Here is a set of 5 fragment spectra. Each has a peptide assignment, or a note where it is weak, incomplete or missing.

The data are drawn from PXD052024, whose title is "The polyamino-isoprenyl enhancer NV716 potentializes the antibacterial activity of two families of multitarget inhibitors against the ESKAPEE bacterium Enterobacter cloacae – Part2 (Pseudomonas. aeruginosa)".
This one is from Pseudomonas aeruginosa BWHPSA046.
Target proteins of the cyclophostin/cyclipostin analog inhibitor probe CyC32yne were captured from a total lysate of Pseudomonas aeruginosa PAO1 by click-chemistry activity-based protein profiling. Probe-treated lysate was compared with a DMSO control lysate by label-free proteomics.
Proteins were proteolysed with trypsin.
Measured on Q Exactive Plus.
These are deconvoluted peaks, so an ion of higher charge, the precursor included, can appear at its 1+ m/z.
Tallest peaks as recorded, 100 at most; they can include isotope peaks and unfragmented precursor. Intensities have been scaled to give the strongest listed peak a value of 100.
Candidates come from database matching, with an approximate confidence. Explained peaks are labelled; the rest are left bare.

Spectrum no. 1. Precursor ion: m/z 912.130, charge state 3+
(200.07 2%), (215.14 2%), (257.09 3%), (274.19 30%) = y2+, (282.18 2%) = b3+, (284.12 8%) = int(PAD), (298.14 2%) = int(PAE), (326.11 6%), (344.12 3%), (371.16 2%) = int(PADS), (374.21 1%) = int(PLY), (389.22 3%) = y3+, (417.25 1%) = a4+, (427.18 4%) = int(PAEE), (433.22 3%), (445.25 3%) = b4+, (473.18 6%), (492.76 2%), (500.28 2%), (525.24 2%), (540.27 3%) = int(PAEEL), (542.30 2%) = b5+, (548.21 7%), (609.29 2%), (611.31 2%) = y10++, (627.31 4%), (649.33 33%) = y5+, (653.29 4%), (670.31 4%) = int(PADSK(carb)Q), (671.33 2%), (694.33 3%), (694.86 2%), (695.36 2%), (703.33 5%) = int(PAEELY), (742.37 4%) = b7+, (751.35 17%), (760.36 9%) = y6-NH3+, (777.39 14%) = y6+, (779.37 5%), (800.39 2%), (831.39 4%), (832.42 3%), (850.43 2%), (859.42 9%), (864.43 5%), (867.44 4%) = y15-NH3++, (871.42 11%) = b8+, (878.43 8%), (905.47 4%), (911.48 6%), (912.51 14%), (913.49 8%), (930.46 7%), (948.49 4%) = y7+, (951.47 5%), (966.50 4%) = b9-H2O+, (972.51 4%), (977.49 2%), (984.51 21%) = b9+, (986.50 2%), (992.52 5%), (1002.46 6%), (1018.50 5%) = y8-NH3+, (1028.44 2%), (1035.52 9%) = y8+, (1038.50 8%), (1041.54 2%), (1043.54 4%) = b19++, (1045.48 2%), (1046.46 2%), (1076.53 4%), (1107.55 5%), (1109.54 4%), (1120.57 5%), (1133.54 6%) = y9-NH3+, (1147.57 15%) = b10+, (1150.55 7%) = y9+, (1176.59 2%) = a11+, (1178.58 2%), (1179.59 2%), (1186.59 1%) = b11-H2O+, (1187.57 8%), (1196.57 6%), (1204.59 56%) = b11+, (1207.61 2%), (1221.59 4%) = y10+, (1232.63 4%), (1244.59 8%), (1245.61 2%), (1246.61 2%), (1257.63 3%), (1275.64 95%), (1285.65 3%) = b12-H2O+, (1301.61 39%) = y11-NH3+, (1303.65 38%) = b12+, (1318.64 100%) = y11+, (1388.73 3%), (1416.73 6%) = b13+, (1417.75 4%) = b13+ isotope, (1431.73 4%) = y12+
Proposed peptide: APLYPAEELYGVIPADSK(carb)QPYDVR
Probability: 0.90
Formula: C125H188N30O39

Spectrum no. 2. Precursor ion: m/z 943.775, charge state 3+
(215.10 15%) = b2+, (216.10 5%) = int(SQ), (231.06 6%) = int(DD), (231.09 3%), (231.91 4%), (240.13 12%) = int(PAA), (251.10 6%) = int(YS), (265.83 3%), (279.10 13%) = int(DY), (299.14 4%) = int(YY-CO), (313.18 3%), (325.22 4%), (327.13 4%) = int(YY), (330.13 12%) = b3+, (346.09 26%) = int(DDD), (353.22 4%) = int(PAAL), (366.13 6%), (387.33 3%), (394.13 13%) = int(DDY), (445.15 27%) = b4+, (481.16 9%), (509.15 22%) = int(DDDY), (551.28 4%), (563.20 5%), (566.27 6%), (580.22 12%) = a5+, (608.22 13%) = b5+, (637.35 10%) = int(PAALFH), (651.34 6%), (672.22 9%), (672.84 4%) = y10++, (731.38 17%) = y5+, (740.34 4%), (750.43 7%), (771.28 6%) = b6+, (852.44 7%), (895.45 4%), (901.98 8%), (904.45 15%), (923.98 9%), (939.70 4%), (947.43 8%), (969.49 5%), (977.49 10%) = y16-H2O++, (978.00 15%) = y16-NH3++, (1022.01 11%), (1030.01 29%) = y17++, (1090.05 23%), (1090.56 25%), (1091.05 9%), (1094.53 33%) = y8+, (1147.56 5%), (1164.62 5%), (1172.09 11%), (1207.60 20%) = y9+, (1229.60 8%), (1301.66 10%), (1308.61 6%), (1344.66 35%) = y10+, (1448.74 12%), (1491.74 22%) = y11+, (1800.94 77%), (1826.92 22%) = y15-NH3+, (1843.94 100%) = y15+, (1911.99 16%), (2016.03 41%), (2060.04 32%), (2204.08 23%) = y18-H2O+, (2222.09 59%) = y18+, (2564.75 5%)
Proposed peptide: VDDDYYSQPAALFHLFTDEQK(carb)QR
Probability: 0.70
Could also be: anything else 0.30

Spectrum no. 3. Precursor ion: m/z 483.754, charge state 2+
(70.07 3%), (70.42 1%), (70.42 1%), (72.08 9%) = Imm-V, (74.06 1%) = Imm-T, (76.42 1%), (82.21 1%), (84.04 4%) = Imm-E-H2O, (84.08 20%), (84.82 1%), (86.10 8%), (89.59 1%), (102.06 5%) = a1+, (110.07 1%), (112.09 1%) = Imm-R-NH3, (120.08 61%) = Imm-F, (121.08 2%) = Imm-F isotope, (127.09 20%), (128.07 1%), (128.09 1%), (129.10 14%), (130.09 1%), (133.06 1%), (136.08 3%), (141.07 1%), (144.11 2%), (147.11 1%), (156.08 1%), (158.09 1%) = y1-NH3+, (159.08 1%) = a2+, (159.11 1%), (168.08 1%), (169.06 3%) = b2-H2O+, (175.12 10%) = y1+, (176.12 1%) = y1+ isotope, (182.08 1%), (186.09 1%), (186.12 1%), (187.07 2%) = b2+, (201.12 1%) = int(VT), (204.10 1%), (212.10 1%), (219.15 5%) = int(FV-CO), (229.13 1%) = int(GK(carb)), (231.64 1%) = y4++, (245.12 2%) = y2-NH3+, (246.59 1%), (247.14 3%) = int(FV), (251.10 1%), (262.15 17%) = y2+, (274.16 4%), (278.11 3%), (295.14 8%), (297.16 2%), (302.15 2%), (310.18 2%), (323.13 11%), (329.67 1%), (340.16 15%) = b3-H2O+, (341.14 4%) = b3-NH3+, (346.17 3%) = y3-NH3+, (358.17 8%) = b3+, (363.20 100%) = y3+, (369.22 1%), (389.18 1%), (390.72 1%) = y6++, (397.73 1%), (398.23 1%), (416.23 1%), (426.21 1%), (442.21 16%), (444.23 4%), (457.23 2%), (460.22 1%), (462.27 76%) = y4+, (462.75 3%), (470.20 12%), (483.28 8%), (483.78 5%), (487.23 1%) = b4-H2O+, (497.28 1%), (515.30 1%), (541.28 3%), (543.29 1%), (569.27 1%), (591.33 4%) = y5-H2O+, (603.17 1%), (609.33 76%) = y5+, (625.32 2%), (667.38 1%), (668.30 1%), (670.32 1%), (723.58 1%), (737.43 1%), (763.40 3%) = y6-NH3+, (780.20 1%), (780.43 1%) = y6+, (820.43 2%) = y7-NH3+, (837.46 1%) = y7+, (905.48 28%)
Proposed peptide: EGK(carb)FVTSR
Probability: 0.90
Formula: C41H67N13O14

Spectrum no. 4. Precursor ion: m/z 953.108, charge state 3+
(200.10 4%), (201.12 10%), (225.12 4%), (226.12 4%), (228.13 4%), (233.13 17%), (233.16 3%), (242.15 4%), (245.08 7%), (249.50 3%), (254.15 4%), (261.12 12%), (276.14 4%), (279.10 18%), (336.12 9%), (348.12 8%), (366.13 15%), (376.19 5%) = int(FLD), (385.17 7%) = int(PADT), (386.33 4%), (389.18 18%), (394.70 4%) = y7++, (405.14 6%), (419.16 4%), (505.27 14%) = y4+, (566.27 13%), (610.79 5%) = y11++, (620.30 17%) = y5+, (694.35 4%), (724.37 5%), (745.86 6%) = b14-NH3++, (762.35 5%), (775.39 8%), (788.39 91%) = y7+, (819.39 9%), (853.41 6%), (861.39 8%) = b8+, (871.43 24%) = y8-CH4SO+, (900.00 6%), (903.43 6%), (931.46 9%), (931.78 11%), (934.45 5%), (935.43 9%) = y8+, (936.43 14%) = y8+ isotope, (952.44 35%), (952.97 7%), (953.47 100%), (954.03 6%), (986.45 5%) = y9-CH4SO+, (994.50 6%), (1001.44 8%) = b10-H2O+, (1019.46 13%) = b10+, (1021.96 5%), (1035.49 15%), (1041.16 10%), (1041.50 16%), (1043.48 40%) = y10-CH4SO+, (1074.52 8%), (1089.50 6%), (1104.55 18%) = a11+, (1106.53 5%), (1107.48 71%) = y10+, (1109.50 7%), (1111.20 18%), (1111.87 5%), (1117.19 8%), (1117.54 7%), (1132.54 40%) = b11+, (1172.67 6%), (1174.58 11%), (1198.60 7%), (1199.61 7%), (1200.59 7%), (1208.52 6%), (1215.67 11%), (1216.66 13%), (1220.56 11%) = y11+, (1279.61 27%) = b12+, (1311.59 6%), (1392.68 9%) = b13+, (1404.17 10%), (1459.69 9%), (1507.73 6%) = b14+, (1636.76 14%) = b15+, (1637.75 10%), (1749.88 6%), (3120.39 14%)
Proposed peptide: GRFEQADGGTLFLDEIGDM(ox)PADTQTR isolated at M+1
Probability: 0.90
Formula: C120H186N34O45S
Organism: Pseudomonas aeruginosa

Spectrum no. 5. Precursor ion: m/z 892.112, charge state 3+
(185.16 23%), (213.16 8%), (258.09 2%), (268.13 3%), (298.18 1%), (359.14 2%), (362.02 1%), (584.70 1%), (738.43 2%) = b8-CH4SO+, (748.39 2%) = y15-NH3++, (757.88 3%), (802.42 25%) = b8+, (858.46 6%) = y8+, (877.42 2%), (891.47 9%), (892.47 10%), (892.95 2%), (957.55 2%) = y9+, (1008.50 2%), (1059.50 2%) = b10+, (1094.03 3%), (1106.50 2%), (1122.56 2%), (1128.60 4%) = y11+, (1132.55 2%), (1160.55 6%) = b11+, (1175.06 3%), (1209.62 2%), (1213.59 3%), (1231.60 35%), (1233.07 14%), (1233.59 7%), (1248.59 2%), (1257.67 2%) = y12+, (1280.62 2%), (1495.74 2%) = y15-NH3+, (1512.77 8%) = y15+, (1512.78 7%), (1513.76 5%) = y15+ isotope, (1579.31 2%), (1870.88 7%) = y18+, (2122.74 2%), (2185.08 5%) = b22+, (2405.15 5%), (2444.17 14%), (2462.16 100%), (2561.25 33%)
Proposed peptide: RSM(ox)IAAGVPC(cam)TPGTEGNVADLAEALR isolated at M+2
Probability: 0.90
Formula: C110H186N34O39S2